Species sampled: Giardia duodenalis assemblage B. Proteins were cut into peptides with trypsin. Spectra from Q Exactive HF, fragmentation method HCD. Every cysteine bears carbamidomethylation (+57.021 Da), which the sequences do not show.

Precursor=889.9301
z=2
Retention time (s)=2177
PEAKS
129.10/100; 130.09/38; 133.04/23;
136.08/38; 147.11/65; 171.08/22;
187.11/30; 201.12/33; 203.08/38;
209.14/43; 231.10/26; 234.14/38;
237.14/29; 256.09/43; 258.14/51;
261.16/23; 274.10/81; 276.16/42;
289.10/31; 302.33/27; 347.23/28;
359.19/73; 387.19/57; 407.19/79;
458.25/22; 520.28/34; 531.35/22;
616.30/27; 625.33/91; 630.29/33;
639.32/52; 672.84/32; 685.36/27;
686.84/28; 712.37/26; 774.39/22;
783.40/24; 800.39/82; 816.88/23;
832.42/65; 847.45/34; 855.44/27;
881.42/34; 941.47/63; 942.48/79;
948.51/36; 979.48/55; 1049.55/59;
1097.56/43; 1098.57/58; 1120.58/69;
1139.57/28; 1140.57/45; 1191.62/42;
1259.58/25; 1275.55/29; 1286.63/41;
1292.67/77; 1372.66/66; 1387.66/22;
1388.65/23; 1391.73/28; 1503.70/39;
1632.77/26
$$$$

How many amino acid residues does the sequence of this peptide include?
Residue count: 14.

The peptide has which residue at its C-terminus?
Lysine, symbol K.

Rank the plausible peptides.
DVGRKEDWCLLMEK, 0.99

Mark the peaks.
y1-H2O 129.10, y1-NH3 130.09, C(cam) immonium 133.04, y1 147.11, a2 187.11, y2-H2O 258.14, y2 276.16, y3 407.19, y4 520.28, b10 2+ 630.29, b6 685.36, b11 2+ 686.84, b7 800.39, b13 2+ 816.88, y13 2+ 832.42, precursor-NH3 2+ 881.42, y7 979.48, b10 1259.58, b11 1372.66, b12 1503.70, b13 1632.77
Probably mixed in: AMTSTGMGVSAASPAFYK (2+, m/z 888.92): b2 203.08, y5 625.33, y6 712.37, y9 941.47, y11 1097.56